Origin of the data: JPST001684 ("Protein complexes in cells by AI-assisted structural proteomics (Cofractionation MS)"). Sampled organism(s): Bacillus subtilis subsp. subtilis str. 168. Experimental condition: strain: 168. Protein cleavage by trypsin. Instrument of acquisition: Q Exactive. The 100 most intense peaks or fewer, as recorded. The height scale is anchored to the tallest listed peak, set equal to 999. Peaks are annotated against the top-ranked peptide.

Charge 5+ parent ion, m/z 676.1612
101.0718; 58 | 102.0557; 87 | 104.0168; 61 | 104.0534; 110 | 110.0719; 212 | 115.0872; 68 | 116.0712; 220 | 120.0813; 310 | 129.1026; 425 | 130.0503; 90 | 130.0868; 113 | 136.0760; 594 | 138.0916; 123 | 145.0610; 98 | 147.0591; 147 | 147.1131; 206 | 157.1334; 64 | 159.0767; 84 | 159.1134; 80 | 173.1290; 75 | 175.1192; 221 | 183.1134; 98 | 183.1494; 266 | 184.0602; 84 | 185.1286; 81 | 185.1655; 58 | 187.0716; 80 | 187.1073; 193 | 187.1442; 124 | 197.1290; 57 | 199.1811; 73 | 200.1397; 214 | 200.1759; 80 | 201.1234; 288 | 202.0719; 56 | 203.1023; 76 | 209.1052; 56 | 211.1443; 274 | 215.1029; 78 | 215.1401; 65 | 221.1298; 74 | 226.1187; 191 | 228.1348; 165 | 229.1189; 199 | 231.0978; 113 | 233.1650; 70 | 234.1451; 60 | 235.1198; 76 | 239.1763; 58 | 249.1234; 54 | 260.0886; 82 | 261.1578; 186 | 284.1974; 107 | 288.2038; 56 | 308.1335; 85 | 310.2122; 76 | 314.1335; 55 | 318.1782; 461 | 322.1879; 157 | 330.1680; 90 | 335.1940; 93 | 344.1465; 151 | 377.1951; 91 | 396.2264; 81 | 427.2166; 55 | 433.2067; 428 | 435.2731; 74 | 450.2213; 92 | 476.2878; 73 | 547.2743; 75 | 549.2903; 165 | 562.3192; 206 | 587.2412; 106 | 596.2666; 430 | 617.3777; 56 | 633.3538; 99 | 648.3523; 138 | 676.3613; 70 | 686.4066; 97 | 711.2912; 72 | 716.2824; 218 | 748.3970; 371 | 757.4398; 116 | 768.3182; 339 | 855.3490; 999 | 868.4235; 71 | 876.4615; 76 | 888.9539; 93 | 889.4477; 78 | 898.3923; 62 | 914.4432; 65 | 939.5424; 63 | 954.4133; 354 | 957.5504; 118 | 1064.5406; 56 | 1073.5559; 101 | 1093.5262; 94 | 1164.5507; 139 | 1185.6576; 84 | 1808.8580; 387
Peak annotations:
110.0719  imm(H)
129.1026  y1-H2O+
130.0868  y1-NH3+
136.0760  imm(Y)
147.1131  y1+
157.1334  a2+
185.1286  b2+
234.1451  y2+
335.1940  y3+
562.3192  y6+
633.3538  y7+
748.3970  y8+
757.4398  b7+
939.5424  b9-H2O+
957.5504  b9+
1185.6576  b11+
Leading candidate: LAGRPVYVTIDIDVLDPAHAPGTGTVDAGGITSK, probability 0.90
Chemical formula: C149H242N40O49
Calculated mass: 3375.7674 Da
Precursor error: +0.6 ppm
Explained intensity: 20%
Bond coverage: 10 of 33
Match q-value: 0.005
From protein: Agmatinase (speB, P70999)
Protein's organism: Bacillus subtilis
Precursor neutral mass: 3375.770 Da
Order taken from the database: L1-A2, G3-Y7, V8-T9, I10-D11, I12-V26, G29-I31